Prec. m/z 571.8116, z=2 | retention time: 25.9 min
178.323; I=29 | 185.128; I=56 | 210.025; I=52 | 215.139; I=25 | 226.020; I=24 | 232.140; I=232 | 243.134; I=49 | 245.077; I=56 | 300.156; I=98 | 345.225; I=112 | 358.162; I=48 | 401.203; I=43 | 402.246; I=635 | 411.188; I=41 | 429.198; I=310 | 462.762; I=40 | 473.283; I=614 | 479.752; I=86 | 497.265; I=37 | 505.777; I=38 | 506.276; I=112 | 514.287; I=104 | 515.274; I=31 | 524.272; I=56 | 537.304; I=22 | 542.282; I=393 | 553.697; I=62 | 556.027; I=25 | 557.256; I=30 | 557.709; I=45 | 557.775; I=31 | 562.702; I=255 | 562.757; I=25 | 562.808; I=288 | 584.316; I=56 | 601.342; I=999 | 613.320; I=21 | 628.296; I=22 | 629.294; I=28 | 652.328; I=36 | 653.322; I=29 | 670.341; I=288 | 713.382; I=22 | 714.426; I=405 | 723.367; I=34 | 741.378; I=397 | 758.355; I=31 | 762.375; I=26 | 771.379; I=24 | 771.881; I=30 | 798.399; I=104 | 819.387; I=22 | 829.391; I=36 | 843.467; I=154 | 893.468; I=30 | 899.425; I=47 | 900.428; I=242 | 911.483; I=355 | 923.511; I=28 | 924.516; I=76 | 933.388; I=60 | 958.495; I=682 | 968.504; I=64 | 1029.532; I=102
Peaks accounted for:
185.128,b2
232.140,y2
402.246,y4
479.752,y10 2+
515.274,y11 2+
562.808,precursor-H2O 2+
713.382,a8
723.367,b8-H2O
741.378,b8
893.468,b10-H2O
911.483,b10
958.495,y10
968.504,b11
1029.532,y11
Sequences that fit:
1. LAGGVEVDLGGR, 85%
2. another sequence or form, 15%
Modifications: none
Share of listed intensity explained: 35%
Cleavages seen: 5 of 11
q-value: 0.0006
Protein: Uncharacterized protein (QU38_00440, A0AA40MLD1)
Organism: Staphylococcus aureus
Observed mass: 1141.609 Da
Order not fixed by the main ion series: G3-D8, L9-G10

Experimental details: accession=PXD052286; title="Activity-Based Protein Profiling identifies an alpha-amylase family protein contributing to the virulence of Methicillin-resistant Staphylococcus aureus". The sample was sourced from Staphylococcus aureus. Live cells labelled with biotinylated probes (2 µM) or DMSO, lysed in RIPA, streptavidin enrichment, on-bead trypsin digestion, C18 cleanup; nanoLC C18 60 min gradient, Orbitrap Exploris 480 DDA Top20; Proteome Discoverer 2.5. Recorded for this sample: strain: USA300 JE2; material: cells; medium: tryptic soy agar with 100 mM MgCl2; time: 24 h growth; extract: streptavidin enrichment of probe-labelled proteins. Proteins were subjected to digestion with trypsin. Which fragmentation method? CID.